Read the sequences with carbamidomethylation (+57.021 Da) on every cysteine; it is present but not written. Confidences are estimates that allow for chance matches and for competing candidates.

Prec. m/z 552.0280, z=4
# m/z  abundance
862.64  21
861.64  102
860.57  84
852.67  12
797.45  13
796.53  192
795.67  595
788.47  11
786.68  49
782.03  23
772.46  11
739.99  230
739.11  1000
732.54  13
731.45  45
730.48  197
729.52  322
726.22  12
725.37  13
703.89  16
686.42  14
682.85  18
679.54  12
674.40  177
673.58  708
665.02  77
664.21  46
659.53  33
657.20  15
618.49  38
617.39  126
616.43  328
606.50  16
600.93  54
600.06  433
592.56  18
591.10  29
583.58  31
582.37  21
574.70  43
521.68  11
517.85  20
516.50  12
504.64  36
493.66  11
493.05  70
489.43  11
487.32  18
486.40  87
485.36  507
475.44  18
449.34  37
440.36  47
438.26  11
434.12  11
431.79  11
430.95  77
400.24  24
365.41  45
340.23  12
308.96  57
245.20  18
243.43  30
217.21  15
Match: HADNKIDFQEFMIMPIGAK [strong]
Modifications: none
Formula: C99H153N25O28S2
Precursor error: +3.2 ppm
Explained intensity: 72%
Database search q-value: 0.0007
Protein match: phosphopyruvate hydratase (eno29, Q9LEK6)
Residues: 212-230
Precursor neutral mass: 2204.083 Da
Order not shown by the fragments: H1-E10, P15-K19
Fragment assignments: y5 2+ 243.43, y6 2+ 308.96, y7 2+ 365.41, y8 2+ 430.95, y5 485.36, y5 M+1 486.40, y9 2+ 504.64, b10 2+ 600.06, y6 616.43, y6 M+1 617.39, b11 2+ 673.58, y7 729.52, y7 M+1 730.48, b12 2+ 739.11, b13 2+ 795.67, y8 860.57

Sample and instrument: Sample source (organism): Euglena gracilis. Proteomic study of the flagella and pellicle of the photosynthetic protist Euglena gracilis. Isolated flagellar and pellicle fractions were each compared with whole cell lysate, three replicates each, to find proteins enriched in each fraction. Experimental condition: strain: Z1; medium: Hutner's medium; material: flagellar fraction. Proteins were digested with trypsin. Tandem mass spectra were obtained on LTQ Orbitrap Velos by means of CID fragmentation. Fragments were measured at unit resolution, so match them within 0.5 m/z.